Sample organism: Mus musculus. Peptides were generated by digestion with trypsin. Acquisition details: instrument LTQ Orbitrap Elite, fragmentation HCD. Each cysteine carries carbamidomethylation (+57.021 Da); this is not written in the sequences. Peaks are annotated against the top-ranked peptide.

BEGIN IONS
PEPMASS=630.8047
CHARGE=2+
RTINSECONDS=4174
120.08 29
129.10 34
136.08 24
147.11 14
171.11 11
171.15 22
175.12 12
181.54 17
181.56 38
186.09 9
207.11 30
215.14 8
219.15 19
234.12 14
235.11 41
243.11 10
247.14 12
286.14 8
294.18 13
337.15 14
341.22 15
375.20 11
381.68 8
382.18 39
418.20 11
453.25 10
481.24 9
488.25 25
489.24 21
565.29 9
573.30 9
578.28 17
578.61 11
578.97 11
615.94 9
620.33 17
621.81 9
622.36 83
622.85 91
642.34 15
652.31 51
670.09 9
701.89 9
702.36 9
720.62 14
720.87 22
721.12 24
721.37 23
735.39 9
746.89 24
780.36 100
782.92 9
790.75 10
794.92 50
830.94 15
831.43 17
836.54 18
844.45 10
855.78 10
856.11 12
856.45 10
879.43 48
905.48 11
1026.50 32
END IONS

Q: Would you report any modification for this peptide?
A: No, nothing to report.

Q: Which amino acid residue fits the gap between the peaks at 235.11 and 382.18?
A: Difference 147.07, in line with phenylalanine (F) (residue mass 147.07).

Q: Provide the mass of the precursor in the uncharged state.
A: Neutral mass = 2 × (m/z − 1.00728) = 1259.595 Da.

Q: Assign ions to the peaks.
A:
m/z 780.36: y6
m/z 652.31: y5
m/z 879.43: y7
m/z 235.11: b2
m/z 382.18: b3
m/z 1026.50: y8
m/z 207.11: a2
m/z 120.08: imm F
m/z 136.08: imm Y
m/z 489.24: y4
m/z 175.12: y1
m/z 418.20: y3
m/z 375.20: int(FVQ)
m/z 481.24: b4
m/z 381.68: y6-H2O 2+

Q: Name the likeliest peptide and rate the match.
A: YAFVQYANER, 99%

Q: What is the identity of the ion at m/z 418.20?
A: The m/z 418.20 peak is y3, meaning the last 3 residues (NER), charge 1+.

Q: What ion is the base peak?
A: The signal at m/z 780.36 is annotated y6: the last 6 residues (QYANER), charge 1+.

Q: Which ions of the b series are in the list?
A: b2, b3 and b4.

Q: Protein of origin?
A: RNA-binding protein Raly (Raly, Q64012), residues 57 to 66.